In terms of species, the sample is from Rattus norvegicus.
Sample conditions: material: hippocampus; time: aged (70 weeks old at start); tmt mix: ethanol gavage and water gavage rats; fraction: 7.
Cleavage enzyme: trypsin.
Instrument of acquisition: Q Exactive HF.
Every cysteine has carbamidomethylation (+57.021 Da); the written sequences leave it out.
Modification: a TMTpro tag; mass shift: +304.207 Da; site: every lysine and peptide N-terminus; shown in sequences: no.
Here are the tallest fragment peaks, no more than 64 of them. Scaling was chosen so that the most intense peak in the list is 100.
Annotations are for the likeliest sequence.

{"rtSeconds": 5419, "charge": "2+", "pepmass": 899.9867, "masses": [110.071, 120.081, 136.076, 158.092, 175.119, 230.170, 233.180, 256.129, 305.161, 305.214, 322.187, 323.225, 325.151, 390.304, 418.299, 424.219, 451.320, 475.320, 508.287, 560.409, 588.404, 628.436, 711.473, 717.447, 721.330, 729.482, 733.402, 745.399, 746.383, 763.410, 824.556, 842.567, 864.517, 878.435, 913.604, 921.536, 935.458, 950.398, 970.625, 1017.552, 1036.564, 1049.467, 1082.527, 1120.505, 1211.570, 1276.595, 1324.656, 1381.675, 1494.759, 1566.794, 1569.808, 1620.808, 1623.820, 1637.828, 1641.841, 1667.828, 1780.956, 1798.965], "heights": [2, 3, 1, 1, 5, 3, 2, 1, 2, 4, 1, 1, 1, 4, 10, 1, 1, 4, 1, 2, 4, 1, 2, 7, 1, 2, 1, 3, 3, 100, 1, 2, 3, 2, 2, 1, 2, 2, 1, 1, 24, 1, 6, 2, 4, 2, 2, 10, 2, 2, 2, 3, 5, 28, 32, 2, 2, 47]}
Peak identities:
y1	175.119
y2	322.187
y4	508.287
y7	763.410
y8	878.435
y9	935.458
y10	1082.527
y11	1211.570
y12	1324.656
y13	1381.675
b1	418.299
b2	475.320
b3	588.404
b4	717.447
b5	864.517
b6	921.536
b7	1036.564
y1-NH3	158.092
y2-NH3	305.161
y7-H2O	745.399
y7-NH3	746.383
a1	390.304
a3	560.409
precursor	1798.965
int. PAS	256.129
imm F	120.081
whole tag	305.214
Best hit: LGLEFGDPASSVFR
Conf.: near certain
Molecular formula: C76[13C]7H128N18[15N]2O24
Calculated mass: 1797.9586 Da
Matched intensity: 69%
Bonds covered: 10 of 13
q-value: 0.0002
Observed mass: 1797.959 Da
Order not fixed by the main ion series: P8-S10, S11-V12
Apparently also in the isolation window: LPLTLAGASYEGVAVNDCIESGR (3+, m/z 899.47): b3 628.436, y6 721.330, b4 729.482, b5 842.567, b6 913.604, y8 950.398, b7 970.625, y9 1049.467, y10 1120.505, y12 1276.595